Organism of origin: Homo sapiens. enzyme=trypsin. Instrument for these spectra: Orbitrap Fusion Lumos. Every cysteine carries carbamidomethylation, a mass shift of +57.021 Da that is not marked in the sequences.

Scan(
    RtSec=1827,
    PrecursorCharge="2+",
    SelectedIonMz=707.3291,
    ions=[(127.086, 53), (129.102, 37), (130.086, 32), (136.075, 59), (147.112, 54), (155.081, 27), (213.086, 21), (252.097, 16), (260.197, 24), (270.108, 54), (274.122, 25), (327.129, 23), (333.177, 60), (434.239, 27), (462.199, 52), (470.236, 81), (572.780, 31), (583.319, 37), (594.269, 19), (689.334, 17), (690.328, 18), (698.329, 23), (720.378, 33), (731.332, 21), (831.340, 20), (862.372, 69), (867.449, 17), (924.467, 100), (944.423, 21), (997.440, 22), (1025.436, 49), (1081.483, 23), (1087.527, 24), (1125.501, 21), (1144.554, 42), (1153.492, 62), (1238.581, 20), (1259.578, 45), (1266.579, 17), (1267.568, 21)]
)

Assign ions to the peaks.
147.112 = y1, 333.177 = y3, 470.236 = y4, 583.319 = y5, 720.378 = y6, 867.449 = y7, 924.467 = y8, 1087.527 = y9, 1144.554 = y10, 572.780 = y10++, 1259.578 = y11, 155.081 = b2, 270.108 = b3, 327.129 = b4, 831.340 = b8, 944.423 = b9, 1081.483 = b10, 129.102 = y1-H2O, 130.086 = y1-NH3, 252.097 = b3-H2O, 127.086 = a2, 698.329 = precursor-H2O++, 213.086 = internal PN[Deamidated], 136.075 = Y immonium

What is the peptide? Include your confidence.
GPN[Deamidated]GYGFHLHGEK (confidence 99%)

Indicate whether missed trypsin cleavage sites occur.
Zero.

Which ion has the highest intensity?
m/z 924.467 = y8; the last 8 residues (GFHLHGEK), charge 1+.

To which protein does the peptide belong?
Na(+)/H(+) exchange regulatory cofactor NHE-RF1 (NHERF1, O14745), residues 20 to 32.

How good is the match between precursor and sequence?
The calculated value is m/z 707.3309, and the resulting error is -2.6 ppm.